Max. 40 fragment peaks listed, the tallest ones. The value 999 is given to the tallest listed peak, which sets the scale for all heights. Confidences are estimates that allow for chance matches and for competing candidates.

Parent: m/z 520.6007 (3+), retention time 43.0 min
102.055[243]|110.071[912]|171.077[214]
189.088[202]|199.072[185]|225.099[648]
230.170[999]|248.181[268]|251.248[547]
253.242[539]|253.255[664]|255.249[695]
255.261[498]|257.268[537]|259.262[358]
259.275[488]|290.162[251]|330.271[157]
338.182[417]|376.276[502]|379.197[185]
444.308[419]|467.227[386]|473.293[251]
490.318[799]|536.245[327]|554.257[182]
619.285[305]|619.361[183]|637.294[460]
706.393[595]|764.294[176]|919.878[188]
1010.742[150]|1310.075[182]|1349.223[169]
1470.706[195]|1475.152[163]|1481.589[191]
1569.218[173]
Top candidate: HSIESTAQSENK(tmt)
Match probability: 99%
Modified residues: a TMT 6/10/11-plex tag on K12 | Matched intensity: 46% | Backbone bonds with an ion: 8 of 11 | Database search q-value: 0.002 | Precursor neutral mass: 1558.780 Da | Stretches of unproven order: H1-S2, T6-Q8
Fragment matches:
102.055 E immonium
110.071 H immonium
225.099 b2
230.170 intact tag
338.182 b3
376.276 y1
467.227 b4
473.293 y2-NH3
490.318 y2
536.245 b5-H2O
554.257 b5
619.361 y3
637.294 b6-H2O
706.393 y4

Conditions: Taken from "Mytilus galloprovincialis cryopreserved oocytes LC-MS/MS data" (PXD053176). The sample analysed here came from Mytilus galloprovincialis. Conditions of this sample: material: oocytes; multiplexed conditions: seawater control, DMSO 1.5 M, ethylene glycol 1.5 M, each cryoprotectant with flash freezing or monitored slow freezing; fraction: 3. The peptides result from digestion with trypsin. Spectra from LTQ Orbitrap Elite.